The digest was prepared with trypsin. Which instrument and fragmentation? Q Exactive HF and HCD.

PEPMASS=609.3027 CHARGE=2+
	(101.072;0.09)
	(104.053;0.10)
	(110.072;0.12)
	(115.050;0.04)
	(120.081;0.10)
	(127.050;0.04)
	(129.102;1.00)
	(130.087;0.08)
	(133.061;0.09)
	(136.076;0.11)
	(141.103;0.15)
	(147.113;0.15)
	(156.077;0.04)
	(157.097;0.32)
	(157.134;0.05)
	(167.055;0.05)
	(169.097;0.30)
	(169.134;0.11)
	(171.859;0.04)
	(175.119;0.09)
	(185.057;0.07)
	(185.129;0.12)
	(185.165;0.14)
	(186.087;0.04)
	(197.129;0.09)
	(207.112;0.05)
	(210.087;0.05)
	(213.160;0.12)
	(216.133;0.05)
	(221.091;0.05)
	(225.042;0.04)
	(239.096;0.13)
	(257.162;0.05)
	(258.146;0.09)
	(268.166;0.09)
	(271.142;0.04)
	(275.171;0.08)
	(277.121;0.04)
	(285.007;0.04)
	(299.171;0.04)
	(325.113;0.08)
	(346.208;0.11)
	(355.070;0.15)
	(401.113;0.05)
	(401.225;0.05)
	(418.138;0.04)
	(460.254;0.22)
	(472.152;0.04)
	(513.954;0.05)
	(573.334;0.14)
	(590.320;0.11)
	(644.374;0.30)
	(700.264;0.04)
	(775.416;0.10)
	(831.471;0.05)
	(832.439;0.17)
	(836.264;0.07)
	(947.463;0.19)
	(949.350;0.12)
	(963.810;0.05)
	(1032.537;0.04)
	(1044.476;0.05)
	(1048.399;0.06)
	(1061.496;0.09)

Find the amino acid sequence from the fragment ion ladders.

The precursor sits at m/z 609.3027 with charge 2+, so the neutral mass is 1216.591 Da.

Reading the y ions from the C-terminus, with water plus a proton (19.018) as the start:
y1 147.113: +128.095 = K
y2 275.171: +128.058 = Q
y3 346.208: +71.037 = A
y4 460.254: +114.046 = N
y5 573.334: +113.080 = L/I
y6 644.374: +71.040 = A
y7 775.416: +131.042 = M
y8 832.439: +57.023 = G
y9 947.463: +115.024 = D
y10 1061.496: +114.033 = N
From the last y ion to the intact peptide (MH+): 156.10 = a gap (could be R, or G + V, in either order)

b series, read from the N-terminus, starting from a proton (1.007):
b ion 157.097: +156.090 = a gap (could be R, or G + V, in either order)
b ion 271.142: +114.045 = N

Together the steps give <156.090>NDGMALNAQK, with each open stretch written as its mass. L = Leu or Ile.

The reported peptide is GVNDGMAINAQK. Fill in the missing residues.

- GV: calculated 156.090, observed 156.090
The whole peptide comes to 1216.587 Da, against 1216.591 measured.

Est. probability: 0.99
Matched peaks:
m/z 147.113: y1
m/z 275.171: y2
m/z 346.208: y3
m/z 460.254: y4
m/z 573.334: y5
m/z 644.374: y6
m/z 775.416: y7
m/z 832.439: y8
m/z 947.463: y9
m/z 1061.496: y10
m/z 157.097: b2
m/z 271.142: b3
m/z 130.087: y1-NH3
m/z 257.162: y2-H2O
m/z 258.146: y2-NH3
m/z 1044.476: y10-NH3
m/z 129.102: a2
m/z 157.134: internal AI-CO
m/z 185.129: internal AI
m/z 186.087: internal NA
m/z 299.171: internal AIN
m/z 418.138: internal NDGM
m/z 101.072: immonium Q
m/z 104.053: immonium M